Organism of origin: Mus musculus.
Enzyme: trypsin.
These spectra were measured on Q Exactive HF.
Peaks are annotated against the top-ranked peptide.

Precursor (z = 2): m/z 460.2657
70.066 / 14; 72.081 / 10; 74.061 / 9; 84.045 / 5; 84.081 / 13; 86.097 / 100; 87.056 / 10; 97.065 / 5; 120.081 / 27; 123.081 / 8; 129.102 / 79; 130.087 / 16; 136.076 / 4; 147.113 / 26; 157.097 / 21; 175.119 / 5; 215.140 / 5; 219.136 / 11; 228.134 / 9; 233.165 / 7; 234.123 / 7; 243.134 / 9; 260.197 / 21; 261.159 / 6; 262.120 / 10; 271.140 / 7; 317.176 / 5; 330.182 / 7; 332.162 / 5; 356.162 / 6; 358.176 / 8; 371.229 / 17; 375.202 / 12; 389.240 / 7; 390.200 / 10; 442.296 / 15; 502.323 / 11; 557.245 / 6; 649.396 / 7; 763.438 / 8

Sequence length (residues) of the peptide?
Its length is 7 residues.

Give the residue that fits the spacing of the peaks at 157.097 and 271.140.
The residue mass of asparagine (N) is 114.043, which matches the gap of 114.043.

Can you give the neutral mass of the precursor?
Result 918.517 Da; calc: (m/z − 1.00728) × 2.

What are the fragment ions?
147.113  y1 +K
260.197  y2 +I
389.240  y3 +E
502.323  y4 +L
649.396  y5 +F
763.438  y6 +N
157.097  b1 +(carb)-L
271.140  b2 +N
130.087  y1-NH3
371.229  y3-H2O
129.102  a1
215.140  int(LE-CO)
233.165  int(FL-CO)
234.123  int(NF-CO)
243.134  int(LE)
261.159  int(FL)
262.120  int(NF)
375.202  int(NFL)
390.200  int(FLE)
84.045  immonium E-H2O
84.081  immonium K-NH3
86.097  immonium L/I
87.056  immonium N
120.081  immonium F

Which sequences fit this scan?
(carb)-LNFLEIK
Chance of being right: 90%

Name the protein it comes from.
Myosin-binding protein C, fast-type (Mybpc2, Q5XKE0), residues 518 to 524.

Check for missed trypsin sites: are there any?
No site was missed.

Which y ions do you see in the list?
y1, y2, y3, y4, y5 and y6.

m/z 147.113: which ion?
The identity of the m/z 147.113 peak is y1: the last residue (K), charge 1+.